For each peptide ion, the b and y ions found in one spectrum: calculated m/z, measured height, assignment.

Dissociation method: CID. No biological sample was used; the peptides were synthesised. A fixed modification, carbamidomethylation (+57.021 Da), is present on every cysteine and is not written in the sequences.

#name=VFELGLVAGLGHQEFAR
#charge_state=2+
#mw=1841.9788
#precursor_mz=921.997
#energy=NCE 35
"Mass","RA","Annotation"
"1668.874","4","b16"
"1597.837","5","b15"
"1596.849","2","y15"
"1467.807","3","y14"
"1450.769","7","b14"
"1354.723","18","y13"
"1321.726","7","b13"
"1297.701","7","y12"
"1193.668","8","b12"
"1184.617","45","y11"
"1085.549","100","y10"
"1056.609","5","b11"
"1014.512","97","y9"
"999.587","9","b10"
"957.490","21","y8"
"886.503","9","b9"
"872.462","7","y16^2+"
"844.406","74","y7"
"829.482","11","b8"
"798.928","16","y15^2+"
"787.385","31","y6"
"758.445","12","b7"
"734.407","26","y14^2+"
"725.888","2","b14^2+"
"677.865","14","y13^2+"
"659.376","18","b6"
"650.326","18","y5"
"649.354","3","y12^2+"
"592.812","7","y11^2+"
"546.292","6","b5"
"543.278","3","y10^2+"
"522.267","8","y4"
"489.271","3","b4"
"393.224","7","y3"
"376.187","4","b3"

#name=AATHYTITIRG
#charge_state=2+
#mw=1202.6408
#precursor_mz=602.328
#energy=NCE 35
"Mass","RA","Annotation"
"1061.574","3","y9"
"972.515","1","b9"
"960.526","12","y8"
"859.431","6","b8"
"823.467","100","y7"
"758.383","10","b7"
"660.404","73","y6"
"645.299","10","b6"
"566.809","16","y10^2+"
"564.812","94","b10^2+"
"559.356","31","y5"
"544.251","38","b5"
"531.291","54","y9^2+"
"486.761","8","b9^2+"
"480.767","82","y8^2+"
"446.272","23","y4"
"430.219","1","b8^2+"
"412.237","2","y7^2+"
"381.188","15","b4"
"345.224","5","y3"
"272.629","2","b5^2+"
"244.129","2","b3"
"232.140","4","y2"

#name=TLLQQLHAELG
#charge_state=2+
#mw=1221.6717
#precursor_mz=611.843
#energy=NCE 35
"Mass","RA","Annotation"
"1034.563","38","b9"
"1008.547","13","y9"
"905.520","3","b8"
"895.463","8","y8"
"834.483","4","b7"
"767.405","7","y7"
"697.424","5","b6"
"639.346","5","y6"
"584.340","11","b5"
"574.327","100","b10^2+"
"561.319","10","y10^2+"
"526.262","10","y5"
"517.785","32","b9^2+"
"504.777","10","y9^2+"
"456.282","3","b4"
"453.264","4","b8^2+"
"448.235","1","y8^2+"
"389.203","2","y4"
"328.223","4","b3"
"215.139","5","b2"
"189.123","6","y2"